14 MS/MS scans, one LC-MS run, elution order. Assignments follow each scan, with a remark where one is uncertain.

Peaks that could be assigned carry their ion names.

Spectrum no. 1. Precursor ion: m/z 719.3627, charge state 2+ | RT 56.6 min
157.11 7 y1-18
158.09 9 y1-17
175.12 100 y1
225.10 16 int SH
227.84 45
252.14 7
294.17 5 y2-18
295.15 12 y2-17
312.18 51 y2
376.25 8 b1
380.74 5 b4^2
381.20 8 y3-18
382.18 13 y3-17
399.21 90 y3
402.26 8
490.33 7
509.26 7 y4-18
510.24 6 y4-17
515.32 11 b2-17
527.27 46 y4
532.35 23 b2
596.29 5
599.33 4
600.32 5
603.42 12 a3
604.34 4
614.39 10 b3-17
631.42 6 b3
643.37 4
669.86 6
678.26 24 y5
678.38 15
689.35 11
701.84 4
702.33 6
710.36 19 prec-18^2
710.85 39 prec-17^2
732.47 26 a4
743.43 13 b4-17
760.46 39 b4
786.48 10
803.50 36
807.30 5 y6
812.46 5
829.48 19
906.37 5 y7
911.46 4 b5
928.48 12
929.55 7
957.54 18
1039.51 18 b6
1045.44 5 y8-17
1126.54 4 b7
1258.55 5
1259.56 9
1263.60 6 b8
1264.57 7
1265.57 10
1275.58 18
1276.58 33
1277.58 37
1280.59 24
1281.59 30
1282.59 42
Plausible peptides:
1. (+304.21)-ARVEC(+47.98)QSHR	90%
Formula: C50[13C]7H97N19[15N]2O20S
Calculated monoisotopic mass: 1436.7115 Da
Source protein: Proteasome subunit alpha type-7 (PSMA7, O14818)

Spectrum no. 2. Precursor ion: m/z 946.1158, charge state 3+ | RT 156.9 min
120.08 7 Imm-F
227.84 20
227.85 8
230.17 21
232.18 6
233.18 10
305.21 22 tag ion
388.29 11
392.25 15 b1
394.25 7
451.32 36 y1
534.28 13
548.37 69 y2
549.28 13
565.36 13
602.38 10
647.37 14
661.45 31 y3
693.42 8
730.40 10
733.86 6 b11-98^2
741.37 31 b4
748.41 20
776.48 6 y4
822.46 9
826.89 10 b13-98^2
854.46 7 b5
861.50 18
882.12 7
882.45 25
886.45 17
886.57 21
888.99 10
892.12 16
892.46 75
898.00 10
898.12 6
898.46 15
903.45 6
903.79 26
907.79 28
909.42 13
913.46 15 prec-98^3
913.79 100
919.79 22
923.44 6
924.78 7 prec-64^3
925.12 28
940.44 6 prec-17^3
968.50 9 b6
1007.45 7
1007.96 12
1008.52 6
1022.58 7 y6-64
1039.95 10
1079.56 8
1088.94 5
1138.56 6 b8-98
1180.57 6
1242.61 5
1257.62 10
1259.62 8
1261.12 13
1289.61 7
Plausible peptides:
1. (+304.21)-SFSDLNS(+79.97)TRGDADM(+15.99)YDLPK(+304.21)	65%
2. (+304.21)-SFSDLNST(+79.97)RGDADM(+15.99)YDLPK(+304.21)	30%
Source protein: Emerin (EMD, P50402)

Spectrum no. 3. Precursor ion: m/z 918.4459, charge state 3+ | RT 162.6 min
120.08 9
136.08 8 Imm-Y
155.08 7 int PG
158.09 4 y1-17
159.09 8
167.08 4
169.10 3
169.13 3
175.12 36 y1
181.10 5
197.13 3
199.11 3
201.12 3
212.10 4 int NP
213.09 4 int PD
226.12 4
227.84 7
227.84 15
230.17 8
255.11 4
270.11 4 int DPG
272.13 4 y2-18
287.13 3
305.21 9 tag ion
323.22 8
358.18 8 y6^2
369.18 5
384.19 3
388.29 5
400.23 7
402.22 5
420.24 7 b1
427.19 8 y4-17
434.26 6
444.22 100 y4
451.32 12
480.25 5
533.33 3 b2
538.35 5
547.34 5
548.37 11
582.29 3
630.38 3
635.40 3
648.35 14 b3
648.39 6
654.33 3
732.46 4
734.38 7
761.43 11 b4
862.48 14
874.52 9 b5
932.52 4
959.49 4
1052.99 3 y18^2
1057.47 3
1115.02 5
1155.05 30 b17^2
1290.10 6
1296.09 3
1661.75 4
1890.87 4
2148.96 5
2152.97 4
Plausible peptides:
1. (+304.21)-DIDLIC(+57.02)SNALEYNPDRDPGDR selected as M+1	90%
Formula: C109[13C]7H183N31[15N]2O42S
Calculated monoisotopic mass: 2751.3095 Da
Source protein: ATPase family AAA domain-containing protein 2 (ATAD2, Q6PL18)

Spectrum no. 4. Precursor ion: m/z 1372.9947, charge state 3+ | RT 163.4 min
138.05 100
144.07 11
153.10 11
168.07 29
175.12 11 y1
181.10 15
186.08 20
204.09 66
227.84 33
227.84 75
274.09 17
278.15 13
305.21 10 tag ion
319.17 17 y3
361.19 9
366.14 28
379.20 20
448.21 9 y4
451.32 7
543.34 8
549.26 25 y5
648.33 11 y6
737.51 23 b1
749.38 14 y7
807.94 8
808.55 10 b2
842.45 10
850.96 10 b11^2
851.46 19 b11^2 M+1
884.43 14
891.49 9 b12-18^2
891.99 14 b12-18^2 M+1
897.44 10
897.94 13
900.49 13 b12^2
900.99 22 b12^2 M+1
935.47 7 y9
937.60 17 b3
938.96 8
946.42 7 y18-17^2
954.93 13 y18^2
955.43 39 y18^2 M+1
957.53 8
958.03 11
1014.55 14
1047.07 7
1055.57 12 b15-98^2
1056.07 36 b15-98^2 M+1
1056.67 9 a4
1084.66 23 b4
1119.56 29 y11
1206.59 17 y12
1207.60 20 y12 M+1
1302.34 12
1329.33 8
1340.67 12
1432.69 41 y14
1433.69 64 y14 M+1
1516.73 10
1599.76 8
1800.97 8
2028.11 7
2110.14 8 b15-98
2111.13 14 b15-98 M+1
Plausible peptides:
1. (+304.21)-K(+304.21)AEFPSSGSNSVLNT(+79.97)PPTT(+79.97)PESPSSVTVTEGSR selected as M+1	75%
2. (+304.21)-K(+304.21)AEFPSSGSNSVLNT(+79.97)PPT(+79.97)TPESPSSVTVTEGSR selected as M+1	10%
Source protein: AT-rich interactive domain-containing protein 4B (ARID4B, Q4LE39)

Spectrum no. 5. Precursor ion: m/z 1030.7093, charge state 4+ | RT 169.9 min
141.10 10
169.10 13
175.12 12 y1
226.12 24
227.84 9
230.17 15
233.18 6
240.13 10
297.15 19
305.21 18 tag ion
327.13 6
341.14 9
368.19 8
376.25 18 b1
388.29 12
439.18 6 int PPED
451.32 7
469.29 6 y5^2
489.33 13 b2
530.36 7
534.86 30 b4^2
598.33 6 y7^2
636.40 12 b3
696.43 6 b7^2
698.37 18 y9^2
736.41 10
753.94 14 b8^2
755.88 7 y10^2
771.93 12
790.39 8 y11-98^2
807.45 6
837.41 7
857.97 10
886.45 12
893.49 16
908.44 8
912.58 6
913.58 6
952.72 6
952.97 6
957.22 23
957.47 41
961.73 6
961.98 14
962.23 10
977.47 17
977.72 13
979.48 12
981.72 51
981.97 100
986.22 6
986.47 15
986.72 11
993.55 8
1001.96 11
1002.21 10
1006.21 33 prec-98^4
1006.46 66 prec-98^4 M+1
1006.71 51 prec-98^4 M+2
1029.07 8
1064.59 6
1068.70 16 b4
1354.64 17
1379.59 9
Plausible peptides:
1. (+304.21)-ALFK(+304.21)PPEDS(+79.97)QDDES(+79.97)DS(+79.97)DAEEEQTTK(+304.21)R	75%

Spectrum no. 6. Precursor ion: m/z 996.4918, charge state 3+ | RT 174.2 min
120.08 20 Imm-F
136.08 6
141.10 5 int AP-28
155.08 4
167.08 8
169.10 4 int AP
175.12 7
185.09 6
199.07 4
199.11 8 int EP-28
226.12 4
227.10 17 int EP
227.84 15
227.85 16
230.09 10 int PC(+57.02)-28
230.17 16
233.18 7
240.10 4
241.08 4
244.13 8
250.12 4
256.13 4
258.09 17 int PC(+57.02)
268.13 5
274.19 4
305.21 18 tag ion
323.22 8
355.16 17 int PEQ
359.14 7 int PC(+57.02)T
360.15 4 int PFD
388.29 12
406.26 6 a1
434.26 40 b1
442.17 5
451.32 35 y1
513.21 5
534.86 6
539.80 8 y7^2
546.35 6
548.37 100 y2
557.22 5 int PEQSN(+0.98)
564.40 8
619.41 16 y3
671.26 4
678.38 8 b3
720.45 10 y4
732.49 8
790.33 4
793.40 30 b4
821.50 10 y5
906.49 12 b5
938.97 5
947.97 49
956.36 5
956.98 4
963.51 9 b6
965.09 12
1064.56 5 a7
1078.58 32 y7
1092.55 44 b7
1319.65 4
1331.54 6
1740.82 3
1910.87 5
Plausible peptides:
1. (+304.21)-EPFDLGEPEQSN(+0.98)GGFPC(+57.02)TTAPK(+304.21)	75%
2. (+304.21)-EPFDLGEPEQSNGGFPC(+57.02)TTAPK(+304.21) selected as M+1	20%
Source protein: Endophilin-A2 (SH3GL1, Q99961)

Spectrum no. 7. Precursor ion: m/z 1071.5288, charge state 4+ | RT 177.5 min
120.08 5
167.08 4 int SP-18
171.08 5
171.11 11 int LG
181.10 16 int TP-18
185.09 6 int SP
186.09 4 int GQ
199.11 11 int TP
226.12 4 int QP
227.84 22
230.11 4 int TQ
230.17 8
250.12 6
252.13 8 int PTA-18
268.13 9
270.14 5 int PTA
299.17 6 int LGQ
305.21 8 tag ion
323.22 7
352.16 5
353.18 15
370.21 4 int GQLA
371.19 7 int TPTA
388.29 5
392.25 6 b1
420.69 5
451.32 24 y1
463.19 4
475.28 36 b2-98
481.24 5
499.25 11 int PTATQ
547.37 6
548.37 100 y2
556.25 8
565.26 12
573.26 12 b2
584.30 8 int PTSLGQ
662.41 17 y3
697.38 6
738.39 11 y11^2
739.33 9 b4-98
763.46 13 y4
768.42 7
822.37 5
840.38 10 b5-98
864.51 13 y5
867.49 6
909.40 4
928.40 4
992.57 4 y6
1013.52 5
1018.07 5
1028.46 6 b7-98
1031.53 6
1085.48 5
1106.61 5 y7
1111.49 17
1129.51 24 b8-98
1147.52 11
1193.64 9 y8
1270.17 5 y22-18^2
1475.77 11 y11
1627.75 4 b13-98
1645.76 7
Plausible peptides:
1. (+304.21)-ST(+79.97)PS(+79.97)TSTTPTATQPTSLGQLAVQSPGQSNQTTNPK(+304.21) selected as M+1	75%
2. (+304.21)-ST(+79.97)PST(+79.97)STTPTATQPTSLGQLAVQSPGQSNQTTNPK(+304.21) selected as M+1	5%

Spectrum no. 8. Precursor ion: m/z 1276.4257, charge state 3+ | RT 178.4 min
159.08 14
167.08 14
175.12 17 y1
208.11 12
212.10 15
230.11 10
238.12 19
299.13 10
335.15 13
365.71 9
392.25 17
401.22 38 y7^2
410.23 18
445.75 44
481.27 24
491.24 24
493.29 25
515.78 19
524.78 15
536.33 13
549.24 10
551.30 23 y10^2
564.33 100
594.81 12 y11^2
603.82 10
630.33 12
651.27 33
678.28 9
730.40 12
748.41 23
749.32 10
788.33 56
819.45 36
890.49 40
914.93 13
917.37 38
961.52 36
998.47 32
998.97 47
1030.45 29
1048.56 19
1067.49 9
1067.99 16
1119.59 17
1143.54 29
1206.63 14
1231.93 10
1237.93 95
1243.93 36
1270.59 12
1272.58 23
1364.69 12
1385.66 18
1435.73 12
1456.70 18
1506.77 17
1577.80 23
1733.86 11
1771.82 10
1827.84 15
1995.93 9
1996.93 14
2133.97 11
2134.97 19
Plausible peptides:
1. (+304.21)-K(+304.21)K(+304.21)PLPWLGGTRAPPQPSGSRPDTVTLR selected as M+2	60%
2. (+304.21)-SSLK(+304.21)PPTVSEESEVAIK(+304.21)PSK(+304.21)GQRR	15%

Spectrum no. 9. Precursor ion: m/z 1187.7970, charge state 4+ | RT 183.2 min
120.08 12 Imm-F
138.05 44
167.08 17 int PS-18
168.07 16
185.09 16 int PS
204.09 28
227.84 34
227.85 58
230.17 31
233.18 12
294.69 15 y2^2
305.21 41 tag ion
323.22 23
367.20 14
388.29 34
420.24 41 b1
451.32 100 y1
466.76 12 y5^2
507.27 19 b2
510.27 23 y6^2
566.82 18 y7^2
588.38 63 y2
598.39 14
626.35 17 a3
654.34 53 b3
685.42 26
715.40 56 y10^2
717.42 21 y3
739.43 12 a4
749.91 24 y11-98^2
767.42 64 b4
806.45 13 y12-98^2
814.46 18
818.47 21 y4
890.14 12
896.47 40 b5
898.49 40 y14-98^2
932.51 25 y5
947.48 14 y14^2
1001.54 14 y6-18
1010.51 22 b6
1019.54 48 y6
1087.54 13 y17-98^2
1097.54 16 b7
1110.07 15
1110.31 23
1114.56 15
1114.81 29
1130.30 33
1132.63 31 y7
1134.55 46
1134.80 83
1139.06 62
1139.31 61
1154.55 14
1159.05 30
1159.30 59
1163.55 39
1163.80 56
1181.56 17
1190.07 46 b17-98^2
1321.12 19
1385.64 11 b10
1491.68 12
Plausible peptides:
1. (+304.21)-DSFIENSSSNC(+57.02)TS(+79.97)GSSK(+304.21)PNS(+79.97)PSIS(+79.97)PSILSNTEHK(+304.21)	45%
2. (+304.21)-DSFIENSSSNC(+57.02)TSGS(+79.97)SK(+304.21)PNS(+79.97)PSIS(+79.97)PSILSNTEHK(+304.21)	45%
Source protein: Ataxin-2 (ATXN2, Q99700)

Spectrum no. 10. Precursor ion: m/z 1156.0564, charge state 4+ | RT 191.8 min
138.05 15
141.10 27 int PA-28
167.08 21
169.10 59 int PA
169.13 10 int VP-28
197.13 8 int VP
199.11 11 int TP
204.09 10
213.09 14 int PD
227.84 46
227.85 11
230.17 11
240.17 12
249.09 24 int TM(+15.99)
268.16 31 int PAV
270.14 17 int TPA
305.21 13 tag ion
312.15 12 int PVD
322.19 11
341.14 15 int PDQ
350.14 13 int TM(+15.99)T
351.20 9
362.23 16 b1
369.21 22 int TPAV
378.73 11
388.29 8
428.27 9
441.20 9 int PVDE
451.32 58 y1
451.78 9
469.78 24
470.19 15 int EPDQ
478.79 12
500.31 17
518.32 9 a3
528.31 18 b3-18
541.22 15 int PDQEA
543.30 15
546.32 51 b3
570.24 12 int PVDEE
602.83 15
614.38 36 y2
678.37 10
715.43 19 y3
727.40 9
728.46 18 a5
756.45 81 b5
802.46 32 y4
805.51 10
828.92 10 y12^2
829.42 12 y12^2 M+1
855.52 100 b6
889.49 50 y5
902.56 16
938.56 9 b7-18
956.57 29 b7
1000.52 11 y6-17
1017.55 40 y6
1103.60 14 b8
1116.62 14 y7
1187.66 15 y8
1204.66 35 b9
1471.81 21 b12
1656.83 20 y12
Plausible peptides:
1. (+304.21)-GPSPLVTM(+15.99)TPAVPAVT(+79.97)PVDEESSDGEPDQEAVQSSTYK(+304.21) selected as M+1	50%
2. (+304.21)-GPSPLVTM(+15.99)TPAVPAVTPVDEES(+79.97)SDGEPDQEAVQSSTYK(+304.21) selected as M+1	20%
3. (+304.21)-GPSPLVTM(+15.99)TPAVPAVTPVDEESS(+79.97)DGEPDQEAVQSSTYK(+304.21) selected as M+1	20%
Source protein: Serine/threonine-protein kinase SIK3 (SIK3, Q9Y2K2)

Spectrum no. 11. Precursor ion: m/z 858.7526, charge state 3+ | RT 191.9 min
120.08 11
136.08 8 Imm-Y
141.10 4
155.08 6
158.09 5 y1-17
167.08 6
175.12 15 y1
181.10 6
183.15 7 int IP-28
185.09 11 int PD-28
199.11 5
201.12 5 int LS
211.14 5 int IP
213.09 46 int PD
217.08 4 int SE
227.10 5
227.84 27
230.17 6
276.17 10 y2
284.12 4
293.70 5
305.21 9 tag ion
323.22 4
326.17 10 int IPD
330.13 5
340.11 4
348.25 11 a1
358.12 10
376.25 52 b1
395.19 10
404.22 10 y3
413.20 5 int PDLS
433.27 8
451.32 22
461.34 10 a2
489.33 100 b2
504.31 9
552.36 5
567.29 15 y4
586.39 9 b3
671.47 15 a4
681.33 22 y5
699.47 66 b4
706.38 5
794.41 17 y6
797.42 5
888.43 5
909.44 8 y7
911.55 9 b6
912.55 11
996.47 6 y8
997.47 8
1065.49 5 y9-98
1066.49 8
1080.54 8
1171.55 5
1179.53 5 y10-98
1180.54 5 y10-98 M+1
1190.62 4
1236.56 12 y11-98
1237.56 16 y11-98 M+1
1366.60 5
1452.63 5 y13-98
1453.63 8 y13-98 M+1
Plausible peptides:
1. (+304.21)-AIPIPDLSEGNS(+79.97)SDINYQTR	85%
2. (+304.21)-AIPIPDLSEGNSS(+79.97)DINYQTR	5%
3. (+304.21)-AIPIPDLS(+79.97)EGNSSDINYQTR	5%
Formula: C101[13C]7H174N27[15N]2O41P
Calculated monoisotopic mass: 2573.2335 Da
Source protein: Tyrosine-protein phosphatase non-receptor type 12 (PTPN12, Q05209)

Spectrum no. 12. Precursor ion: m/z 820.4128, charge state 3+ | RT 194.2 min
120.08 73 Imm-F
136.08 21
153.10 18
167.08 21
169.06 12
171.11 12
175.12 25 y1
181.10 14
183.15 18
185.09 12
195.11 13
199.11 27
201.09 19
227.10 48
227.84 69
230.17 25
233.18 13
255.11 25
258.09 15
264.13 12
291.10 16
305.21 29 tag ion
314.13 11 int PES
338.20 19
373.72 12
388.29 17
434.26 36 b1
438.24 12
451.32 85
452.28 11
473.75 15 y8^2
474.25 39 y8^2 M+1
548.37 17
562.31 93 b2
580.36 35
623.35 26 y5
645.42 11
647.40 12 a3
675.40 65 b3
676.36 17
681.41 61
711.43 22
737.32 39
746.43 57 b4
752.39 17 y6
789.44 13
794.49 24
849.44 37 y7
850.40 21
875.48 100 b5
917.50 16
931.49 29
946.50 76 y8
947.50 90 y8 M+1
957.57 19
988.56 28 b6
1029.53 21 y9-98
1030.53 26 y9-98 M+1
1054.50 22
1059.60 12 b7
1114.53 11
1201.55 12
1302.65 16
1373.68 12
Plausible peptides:
1. (+304.21)-EQLAELASGQT(+79.97)PPESFLTR selected as M+1	85%
2. (+304.21)-EQLAELAS(+79.97)GQTPPESFLTR selected as M+1	10%
Formula: C98[13C]7H170N25[15N]2O38P
Calculated monoisotopic mass: 2457.2113 Da
Source protein: Kinesin-like protein KIF15 (KIF15, Q9NS87)

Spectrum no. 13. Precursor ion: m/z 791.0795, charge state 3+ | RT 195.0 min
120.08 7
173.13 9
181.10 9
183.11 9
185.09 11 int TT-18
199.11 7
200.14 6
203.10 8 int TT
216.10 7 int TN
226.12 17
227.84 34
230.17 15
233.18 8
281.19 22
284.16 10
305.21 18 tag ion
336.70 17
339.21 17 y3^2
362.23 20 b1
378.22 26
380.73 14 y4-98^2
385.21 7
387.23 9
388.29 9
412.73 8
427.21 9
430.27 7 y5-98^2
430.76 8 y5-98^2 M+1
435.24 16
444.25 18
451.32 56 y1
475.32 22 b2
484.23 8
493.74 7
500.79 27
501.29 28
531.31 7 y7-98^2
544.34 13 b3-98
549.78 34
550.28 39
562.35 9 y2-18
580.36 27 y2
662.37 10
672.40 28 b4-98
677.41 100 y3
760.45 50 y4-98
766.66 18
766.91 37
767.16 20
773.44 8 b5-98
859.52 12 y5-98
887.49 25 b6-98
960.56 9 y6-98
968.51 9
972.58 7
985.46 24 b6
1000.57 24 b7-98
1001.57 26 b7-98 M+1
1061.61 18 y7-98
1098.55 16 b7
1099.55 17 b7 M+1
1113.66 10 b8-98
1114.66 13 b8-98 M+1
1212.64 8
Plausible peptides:
1. (+304.21)-GIS(+79.97)QTNLITTVT(+79.97)PEK(+304.21) selected as M+1	90%
2. (+304.21)-GISQT(+79.97)NLITTVT(+79.97)PEK(+304.21) selected as M+1	5%
Formula: C85[13C]14H172N20[15N]4O37P2
Calculated monoisotopic mass: 2369.2142 Da
Source protein: Band 4.1-like protein 3 (EPB41L3, Q9Y2J2)

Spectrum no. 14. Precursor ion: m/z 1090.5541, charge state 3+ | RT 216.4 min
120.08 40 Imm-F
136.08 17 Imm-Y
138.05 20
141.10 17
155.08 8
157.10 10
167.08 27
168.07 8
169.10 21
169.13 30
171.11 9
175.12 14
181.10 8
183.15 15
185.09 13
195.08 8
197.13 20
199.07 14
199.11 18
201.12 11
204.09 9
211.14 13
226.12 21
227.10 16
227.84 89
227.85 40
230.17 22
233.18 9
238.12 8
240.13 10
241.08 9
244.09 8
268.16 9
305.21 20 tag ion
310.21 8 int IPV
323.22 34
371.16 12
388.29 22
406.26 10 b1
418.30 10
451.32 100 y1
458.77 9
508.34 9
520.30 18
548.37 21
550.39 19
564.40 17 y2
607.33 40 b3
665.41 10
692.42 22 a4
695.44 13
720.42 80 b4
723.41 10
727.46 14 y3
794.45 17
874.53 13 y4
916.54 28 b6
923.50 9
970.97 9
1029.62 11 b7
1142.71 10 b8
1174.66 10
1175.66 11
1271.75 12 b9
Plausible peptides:
1. (+304.21)-TSNIPVILEPETEES(+79.97)ENEFYIK(+304.21)	70%
2. (+304.21)-TSNIPVILEPET(+79.97)EESENEFYIK(+304.21)	30%
Source protein: Mis18-binding protein 1 (MIS18BP1, Q6P0N0)

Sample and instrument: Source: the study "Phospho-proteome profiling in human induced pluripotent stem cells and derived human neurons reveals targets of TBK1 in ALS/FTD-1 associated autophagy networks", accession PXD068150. Source organism: Homo sapiens. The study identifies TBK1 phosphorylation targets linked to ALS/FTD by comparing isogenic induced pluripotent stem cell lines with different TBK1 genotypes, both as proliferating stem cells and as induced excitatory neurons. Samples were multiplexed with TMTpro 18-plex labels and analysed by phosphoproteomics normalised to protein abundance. Recorded for this sample: method: TMTpro 18-plex, Orbitrap HCD MS2. The digest was prepared with trypsin. Peptides were fragmented with HCD.